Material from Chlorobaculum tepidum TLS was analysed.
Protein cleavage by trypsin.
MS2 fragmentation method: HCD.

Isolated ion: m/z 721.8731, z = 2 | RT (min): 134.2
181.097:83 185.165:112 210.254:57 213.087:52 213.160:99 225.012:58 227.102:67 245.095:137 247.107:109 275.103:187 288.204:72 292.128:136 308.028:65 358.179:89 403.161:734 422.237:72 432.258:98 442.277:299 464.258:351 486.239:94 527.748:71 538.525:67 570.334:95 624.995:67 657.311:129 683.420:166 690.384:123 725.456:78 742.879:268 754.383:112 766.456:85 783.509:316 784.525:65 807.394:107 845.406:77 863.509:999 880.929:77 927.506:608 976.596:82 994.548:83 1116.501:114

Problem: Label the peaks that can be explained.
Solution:
- y4, 442.277
- y5, 570.334
- y6, 683.420
- y8, 927.506
- y8++, 464.258
- b2, 275.103
- b3, 403.161
- y7-CH4SO, 766.456
- y8-CH4SO, 863.509
- y8-CH4SO++, 432.258
- y9-CH4SO, 976.596
- a2, 247.107
- internal-LPM(ox), 358.179
- internal-QLPM(ox), 486.239

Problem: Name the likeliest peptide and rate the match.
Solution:
- (pyro)-QYQLPM(ox)LQPVAR, probability 0.99